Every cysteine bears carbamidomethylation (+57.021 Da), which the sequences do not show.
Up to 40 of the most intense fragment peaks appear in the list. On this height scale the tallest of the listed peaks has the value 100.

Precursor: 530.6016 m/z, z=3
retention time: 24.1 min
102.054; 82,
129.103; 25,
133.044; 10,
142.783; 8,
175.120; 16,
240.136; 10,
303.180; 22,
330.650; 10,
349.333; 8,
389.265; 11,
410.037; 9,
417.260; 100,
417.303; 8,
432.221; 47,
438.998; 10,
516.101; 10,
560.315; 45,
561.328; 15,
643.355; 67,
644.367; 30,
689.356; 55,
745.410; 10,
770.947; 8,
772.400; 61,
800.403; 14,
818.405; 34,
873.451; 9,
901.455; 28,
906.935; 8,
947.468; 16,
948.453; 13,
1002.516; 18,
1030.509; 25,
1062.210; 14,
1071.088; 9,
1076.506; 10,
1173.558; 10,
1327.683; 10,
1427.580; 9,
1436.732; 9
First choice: RFLPEEEEKEQR
Reliability: confident
Modified residues: none
Chemical formula: C68H108N20O24
Precursor error: -1.0 ppm
Share of listed intensity explained: 67%
Organism: Homo sapiens
Matched peaks: 102.054 is immonium E; 175.120 is y1; 303.180 is y2; 389.265 is a3; 417.260 is b3; 432.221 is y3; 560.315 is y4; 643.355 is b5; 689.356 is y5; 772.400 is b6; 800.403 is y6-18; 818.405 is y6; 873.451 is a7; 901.455 is b7; 1076.506 is y8; 1173.558 is y9

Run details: This sample is of Homo sapiens origin. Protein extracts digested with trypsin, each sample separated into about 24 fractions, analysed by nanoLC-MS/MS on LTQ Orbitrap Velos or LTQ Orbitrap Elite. For these spectra the fragmentation method was HCD.